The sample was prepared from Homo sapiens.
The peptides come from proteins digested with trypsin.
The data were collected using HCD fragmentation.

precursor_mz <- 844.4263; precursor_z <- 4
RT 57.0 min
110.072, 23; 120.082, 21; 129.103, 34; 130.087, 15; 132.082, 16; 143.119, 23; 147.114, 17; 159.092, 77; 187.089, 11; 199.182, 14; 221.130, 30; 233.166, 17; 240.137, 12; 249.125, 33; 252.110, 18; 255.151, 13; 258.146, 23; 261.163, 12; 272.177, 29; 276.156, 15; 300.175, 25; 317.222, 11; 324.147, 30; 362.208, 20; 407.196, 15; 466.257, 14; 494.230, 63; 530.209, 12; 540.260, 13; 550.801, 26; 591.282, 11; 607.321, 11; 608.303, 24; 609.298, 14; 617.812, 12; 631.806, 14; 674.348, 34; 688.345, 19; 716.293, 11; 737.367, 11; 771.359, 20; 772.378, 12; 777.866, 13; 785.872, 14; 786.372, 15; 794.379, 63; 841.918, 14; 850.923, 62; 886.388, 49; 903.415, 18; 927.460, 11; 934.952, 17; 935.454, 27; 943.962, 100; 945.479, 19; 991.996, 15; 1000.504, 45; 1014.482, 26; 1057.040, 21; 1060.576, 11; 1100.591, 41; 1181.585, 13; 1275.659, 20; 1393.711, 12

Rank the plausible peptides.
GIWHNYDKTFLIWINEEDHTRVISMEK
Match probability: 99%

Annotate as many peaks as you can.
- 110.072: imm H
- 120.082: imm F
- 129.103: y1-H2O
- 130.087: y1-NH3
- 143.119: a2
- 147.114: y1
- 159.092: imm W
- 221.130: internal-TF-CO
- 233.166: internal-FL-CO
- 249.125: internal-TF
- 252.110: internal-HN
- 258.146: y2-H2O
- 261.163: internal-FL
- 276.156: y2
- 324.147: internal-WH
- 362.208: internal-TFL
- 407.196: y3
- 494.230: y4
- 550.801: y9++
- 607.321: y5
- 608.303: b5
- 631.806: b10++
- 688.345: b11++
- 737.367: y12++
- 771.359: b6
- 785.872: y13-NH3++
- 786.372: y13-NH3++ 13C
- 794.379: y13++
- 841.918: y14-H2O++
- 850.923: y14++
- 886.388: b7
- 934.952: y15-H2O++
- 935.454: y15-NH3++
- 943.962: y15++
- 991.996: y16-NH3++
- 1000.504: y16++
- 1014.482: b8
- 1057.040: y17++
- 1100.591: y9